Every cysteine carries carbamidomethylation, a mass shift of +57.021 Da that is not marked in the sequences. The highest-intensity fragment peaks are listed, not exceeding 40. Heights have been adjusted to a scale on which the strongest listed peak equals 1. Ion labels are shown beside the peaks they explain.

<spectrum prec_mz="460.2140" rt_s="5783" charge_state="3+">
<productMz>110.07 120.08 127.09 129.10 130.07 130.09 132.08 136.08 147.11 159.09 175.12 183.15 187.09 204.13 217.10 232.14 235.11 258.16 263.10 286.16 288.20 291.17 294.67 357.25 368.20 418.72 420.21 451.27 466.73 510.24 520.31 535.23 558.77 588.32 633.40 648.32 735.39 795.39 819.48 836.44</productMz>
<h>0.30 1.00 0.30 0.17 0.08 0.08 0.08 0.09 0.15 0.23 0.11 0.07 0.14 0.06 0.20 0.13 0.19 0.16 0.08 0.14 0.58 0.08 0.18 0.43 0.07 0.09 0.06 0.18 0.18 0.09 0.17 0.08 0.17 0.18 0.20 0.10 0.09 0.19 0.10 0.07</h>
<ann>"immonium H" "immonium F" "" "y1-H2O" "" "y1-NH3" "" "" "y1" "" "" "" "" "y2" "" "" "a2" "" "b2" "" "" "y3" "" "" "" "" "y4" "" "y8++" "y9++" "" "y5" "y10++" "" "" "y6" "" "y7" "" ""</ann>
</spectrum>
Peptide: FDPSHFLDESGK
Confidence in the match: firm
PTMs: none
Formula: C62H87N15O21
Monoisotopic mass: 1377.6201 Da
From protein: unspecific monooxygenase (Cyp2c66, Q5GLZ0)
Probable co-eluting peptide: QDDWTFHYLR/3 at m/z 460.88, with y1 175.12, y2 288.20, y3 451.27, y4 588.32, y5 735.39, y6 836.44

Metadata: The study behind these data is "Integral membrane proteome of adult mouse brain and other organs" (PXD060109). The sample is from Mus musculus. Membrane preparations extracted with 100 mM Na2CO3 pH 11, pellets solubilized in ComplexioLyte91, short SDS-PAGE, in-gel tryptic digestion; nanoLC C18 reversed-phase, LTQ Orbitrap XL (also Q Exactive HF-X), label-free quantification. Sample conditions: genotype: wild type; material: intestine; extract: integral membrane fraction (carbonate-extracted); time: adult. Digested with trypsin.